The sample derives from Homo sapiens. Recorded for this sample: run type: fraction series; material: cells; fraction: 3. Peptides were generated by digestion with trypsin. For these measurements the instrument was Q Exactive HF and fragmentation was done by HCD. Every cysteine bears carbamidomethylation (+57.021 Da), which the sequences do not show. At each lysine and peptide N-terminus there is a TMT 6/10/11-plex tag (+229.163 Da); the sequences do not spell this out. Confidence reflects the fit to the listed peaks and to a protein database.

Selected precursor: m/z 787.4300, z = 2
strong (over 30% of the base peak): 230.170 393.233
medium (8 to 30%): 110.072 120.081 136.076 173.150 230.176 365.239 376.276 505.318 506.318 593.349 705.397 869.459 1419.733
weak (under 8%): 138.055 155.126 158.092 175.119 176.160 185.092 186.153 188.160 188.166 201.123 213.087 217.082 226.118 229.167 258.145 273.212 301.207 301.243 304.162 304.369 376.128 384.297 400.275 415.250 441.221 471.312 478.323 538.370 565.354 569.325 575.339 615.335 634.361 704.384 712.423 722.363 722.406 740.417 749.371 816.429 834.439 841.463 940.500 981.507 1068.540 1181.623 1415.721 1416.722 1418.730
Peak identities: {"y1": 376.276, "y2": 505.318, "y3": 634.361, "y4": 705.397, "y5": 834.439, "y6": 981.507, "y7": 1068.540, "y8": 1181.623, "b1": 393.233, "b2": 506.318, "b3": 593.349, "b4": 740.417, "b5": 869.459, "b6": 940.500, "y5-H2O": 816.429, "b3-H2O": 575.339, "b4-H2O": 722.406, "a1": 365.239, "a2": 478.323, "a3": 565.354, "a4": 712.423, "a5": 841.463, "int. LS": 201.123, "imm(F)": 120.081, "imm(Y)": 136.076, "whole tag": 230.170}
Possible sequences:
* YLSFEAEEK (almost certain, 99%)
PTMs: only the fixed ones; Theoretical neutral mass: 1572.8441 Da; Intensity explained: 63%; Protein: Pogo transposable element with ZNF domain (POGZ, Q7Z3K3); Location: 1022-1030; Measured neutral mass: 1572.845 Da